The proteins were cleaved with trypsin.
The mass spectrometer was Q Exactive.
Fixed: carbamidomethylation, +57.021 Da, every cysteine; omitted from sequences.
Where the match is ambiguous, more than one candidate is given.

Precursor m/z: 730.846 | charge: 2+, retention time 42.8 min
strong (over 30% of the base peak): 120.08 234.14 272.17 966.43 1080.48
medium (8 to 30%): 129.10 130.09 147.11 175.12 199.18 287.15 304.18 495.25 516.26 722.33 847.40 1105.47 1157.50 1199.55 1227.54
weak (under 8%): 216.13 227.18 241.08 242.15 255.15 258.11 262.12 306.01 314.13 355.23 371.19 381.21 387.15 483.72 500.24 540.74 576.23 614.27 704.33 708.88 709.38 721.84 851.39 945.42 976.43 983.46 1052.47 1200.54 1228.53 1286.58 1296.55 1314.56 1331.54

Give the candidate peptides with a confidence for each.
FRPDTSFDNFSK (confidence 0.99)

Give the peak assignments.
147.11 is y1 +K | 234.14 is y2 +S | 381.21 is y3 +F | 495.25 is y4 +N | 945.42 is y8 | 1157.50 is y10 +PD | 304.18 is b2 +FR | 516.26 is b4 +PD | 704.33 is b6 +TS | 851.39 is b7 +F | 966.43 is b8 +D | 483.72 is b8^2+ | 1080.48 is b9 +N | 540.74 is b9^2+ | 1227.54 is b10 +F | 614.27 is b10^2+ | 1314.56 is b11 +S | 129.10 is y1-H2O | 130.09 is y1-NH3 | 216.13 is y2-H2O | 287.15 is b2-NH3 | 1296.55 is b11-H2O | 1052.47 is a9 | 1199.55 is a10 | 1286.58 is a11 | 721.84 is precursor-H2O^2+ | 722.33 is precursor-NH3^2+ | 262.12 is NF internal | 314.13 is PDT internal | 120.08 is immonium F

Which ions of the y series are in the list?
y1, y2, y3, y4, y8 and y10.

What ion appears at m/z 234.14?
The peak at m/z 234.14 is assigned to y2, which represents the last 2 residues (SK), charge 1+.

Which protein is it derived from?
Ribosome-binding factor A (rbfA, Q57A99), residues 106 to 117.